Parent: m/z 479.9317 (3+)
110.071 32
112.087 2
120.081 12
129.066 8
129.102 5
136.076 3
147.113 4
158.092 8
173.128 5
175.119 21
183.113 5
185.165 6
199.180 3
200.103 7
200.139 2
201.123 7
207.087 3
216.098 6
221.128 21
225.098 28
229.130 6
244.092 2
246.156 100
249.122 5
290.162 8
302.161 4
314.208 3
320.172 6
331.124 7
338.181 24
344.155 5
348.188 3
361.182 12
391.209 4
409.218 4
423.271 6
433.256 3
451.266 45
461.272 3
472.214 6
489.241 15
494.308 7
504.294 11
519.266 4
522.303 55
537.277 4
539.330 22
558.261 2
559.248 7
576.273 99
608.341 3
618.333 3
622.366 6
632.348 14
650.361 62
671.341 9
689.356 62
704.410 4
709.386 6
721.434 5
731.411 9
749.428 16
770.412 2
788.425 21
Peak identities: 175.12 = y1+, 246.16 = y2+, 361.18 = y3+, 489.24 = y4+, 576.27 = y5+, 689.36 = y6+, 788.43 = y7+, 225.10 = b2+, 338.18 = b3+, 451.27 = b4+, 522.30 = b5+, 650.36 = b6+, 749.43 = b7+, 158.09 = y1-NH3+, 229.13 = y2-NH3+, 344.16 = y3-NH3+, 472.21 = y4-NH3+, 558.26 = y5-H2O+, 559.25 = y5-NH3+, 671.34 = y6-H2O+, 770.41 = y7-H2O+, 207.09 = b2-H2O+, 320.17 = b3-H2O+, 433.26 = b4-H2O+, 504.29 = b5-H2O+, 423.27 = a4+, 494.31 = a5+, 622.37 = a6+, 721.43 = a7+, 173.13 = internal-SI-CO, 183.11 = internal-SI-H2O, 200.10 = internal-AQ, 201.12 = internal-SI, 216.10 = internal-SQ, 244.09 = internal-QD, 314.21 = internal-SIL, 331.12 = internal-SQD, 110.07 = Imm-H, 112.09 = Imm-R-NH3
Top candidate: HSILAQVLSQDAR
Reliability: very strong, 99%
Molecular formula: C61H104N20O20
Calculated monoisotopic mass: 1436.7736 Da
Mass error: -0.2 ppm
Share of listed intensity explained: 82%
Protein: Programmed cell death protein 5 (LOC118272795, A0A2H1WEE2)
Species: Spodoptera frugiperda

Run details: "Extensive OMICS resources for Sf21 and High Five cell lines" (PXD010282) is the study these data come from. The study's record names Spodoptera frugiperda and Trichoplusia ni. Protease for the digest: trypsin. Note that fragments of known charge are reported as if singly charged.